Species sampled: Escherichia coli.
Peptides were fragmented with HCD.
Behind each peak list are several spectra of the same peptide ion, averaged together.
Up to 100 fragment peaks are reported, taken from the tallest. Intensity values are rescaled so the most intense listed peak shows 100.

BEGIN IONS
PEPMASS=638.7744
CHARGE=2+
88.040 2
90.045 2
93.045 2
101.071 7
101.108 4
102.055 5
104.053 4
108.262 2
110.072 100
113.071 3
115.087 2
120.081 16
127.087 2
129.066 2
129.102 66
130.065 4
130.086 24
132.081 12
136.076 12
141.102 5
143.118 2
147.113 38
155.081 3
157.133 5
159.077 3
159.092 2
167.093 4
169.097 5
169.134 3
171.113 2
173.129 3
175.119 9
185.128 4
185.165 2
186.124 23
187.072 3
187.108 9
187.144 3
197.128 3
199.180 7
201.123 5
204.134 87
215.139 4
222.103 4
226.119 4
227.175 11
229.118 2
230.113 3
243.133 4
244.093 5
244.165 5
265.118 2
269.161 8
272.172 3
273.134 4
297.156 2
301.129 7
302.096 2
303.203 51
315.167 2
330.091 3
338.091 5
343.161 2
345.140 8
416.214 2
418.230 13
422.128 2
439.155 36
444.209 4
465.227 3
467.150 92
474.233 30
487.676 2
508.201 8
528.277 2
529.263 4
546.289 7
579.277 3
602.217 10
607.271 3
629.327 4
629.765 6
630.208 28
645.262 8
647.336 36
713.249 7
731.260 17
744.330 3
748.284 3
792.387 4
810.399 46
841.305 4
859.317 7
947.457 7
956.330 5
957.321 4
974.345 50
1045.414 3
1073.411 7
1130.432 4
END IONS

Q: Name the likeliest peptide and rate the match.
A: C[+39.9949]WHYTQDVGK - 0.99

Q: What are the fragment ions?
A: 147.113 = y1+, 204.134 = y2+, 303.203 = y3+, 418.230 = y4+, 546.289 = y5+, 647.336 = y6+, 810.399 = y7+, 947.457 = y8+, 474.233 = y8++, 330.091 = b2+, 467.150 = b3+, 630.208 = b4+, 731.260 = b5+, 859.317 = b6+, 974.345 = b7+, 487.676 = b7++, 1073.411 = b8+, 1130.432 = b9+, 129.102 = y1-H2O+, 130.086 = y1-NH3+, 186.124 = y2-H2O+, 187.108 = y2-NH3+, 528.277 = y5-H2O+, 529.263 = y5-NH3+, 629.327 = y6-H2O+, 315.167 = y6-H2O++, 792.387 = y7-H2O+, 465.227 = y8-H2O++, 713.249 = b5-H2O+, 841.305 = b6-H2O+, 956.330 = b7-H2O+, 957.321 = b7-NH3+, 302.096 = a2+, 439.155 = a3+, 602.217 = a4+, 1045.414 = a8+, 629.765 = precursor-H2O++, 230.113 = int(TQ), 244.093 = int(QD), 265.118 = int(YT), 273.134 = int(HY-CO), 301.129 = int(HY), 343.161 = int(QDV), 345.140 = int(TQD), 444.209 = int(TQDV), 508.201 = int(YTQD), 88.040 = imm. D, 101.071 = imm. Q, 101.108 = imm. K, 110.072 = imm. H, 136.076 = imm. Y, 159.092 = imm. W

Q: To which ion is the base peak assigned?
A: Assignment for m/z 110.072: imm. H, i.e. the immonium ion of histidine.

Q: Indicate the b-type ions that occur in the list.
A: b2, b3, b4, b5, b6, b7, b8 and b9.